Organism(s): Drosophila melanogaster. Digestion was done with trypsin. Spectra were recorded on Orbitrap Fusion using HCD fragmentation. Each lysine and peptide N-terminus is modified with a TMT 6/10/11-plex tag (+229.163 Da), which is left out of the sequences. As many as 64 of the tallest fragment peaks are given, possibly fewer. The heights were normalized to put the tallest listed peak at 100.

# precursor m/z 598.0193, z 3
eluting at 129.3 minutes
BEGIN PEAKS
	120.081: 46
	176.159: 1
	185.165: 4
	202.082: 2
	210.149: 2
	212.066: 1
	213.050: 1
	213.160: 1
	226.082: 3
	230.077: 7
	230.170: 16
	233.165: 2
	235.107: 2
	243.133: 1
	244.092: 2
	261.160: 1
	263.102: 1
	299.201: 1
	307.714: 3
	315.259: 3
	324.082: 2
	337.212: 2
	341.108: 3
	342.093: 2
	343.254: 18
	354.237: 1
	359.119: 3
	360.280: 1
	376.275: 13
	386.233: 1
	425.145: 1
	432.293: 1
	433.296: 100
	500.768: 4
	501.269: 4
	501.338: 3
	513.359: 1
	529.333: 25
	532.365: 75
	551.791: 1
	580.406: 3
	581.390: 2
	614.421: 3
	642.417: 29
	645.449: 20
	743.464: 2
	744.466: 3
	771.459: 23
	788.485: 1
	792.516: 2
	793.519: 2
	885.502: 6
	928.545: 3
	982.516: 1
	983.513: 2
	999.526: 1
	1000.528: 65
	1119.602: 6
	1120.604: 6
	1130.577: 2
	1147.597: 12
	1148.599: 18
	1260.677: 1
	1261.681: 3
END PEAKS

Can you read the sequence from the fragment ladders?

Precursor record: m/z 598.0193 | charge 3+ | neutral mass 1791.036 Da.

For the y series, read from the C-terminus and start from water plus a proton (19.018):
y1 376.275: +357.257 = K(+229.16)
y2 433.296: +57.021 = G
y3 532.365: +99.069 = V
y4 645.449: +113.084 = L/I
y5 792.516: +147.067 = F
MH+ - last y ion: 999.53 = unidentified residues

b ions in order from the N-terminus, measured from a proton (1.007):
b1 343.254: +342.247 = L/I with the terminal +229.16
b2 529.333: +186.079 = W
b3 642.417: +113.084 = L/I
b4 771.459: +129.042 = E
b5 885.502: +114.043 = N
b6 1000.528: +115.026 = D
b7 1147.597: +147.069 = F
b8 1260.677: +113.080 = L/I
MH+ less water exceeds the last b ion by 513.36, corresponding to maybe K(+229.16) + R; order not shown

For the matched peptide, LWLENDFLVGK, the calculated mass is 1791.034 Da. The ladders do not distinguish L from I.

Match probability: 99%
Annotated peaks: immonium F (120.081), int LV-CO (185.165), int ND-CO (202.082), int LV (213.160), int EN-H2O (226.082), int ND (230.077), cleaved tag (230.170), int FL-CO (233.165), int DF-CO (235.107), int LE (243.133), int EN (244.092), int FL (261.160), int DF (263.102), a(1) (315.259), int END-H2O (341.108), b(1) (343.254), int END (359.119), y(1) (376.275), y(2) (433.296), a(2) (501.338), b(2) (529.333), y(3) (532.365), a(3) (614.421), b(3) (642.417), y(4) (645.449), a(4) (743.464), b(4) (771.459), y(5) (792.516), y(5) isotope (793.519), b(5) (885.502), b(6)-H2O (982.516), b(6) (1000.528), a(7) (1119.602), a(7) isotope (1120.604), b(7)-NH3 (1130.577), b(7) (1147.597), b(8) (1260.677)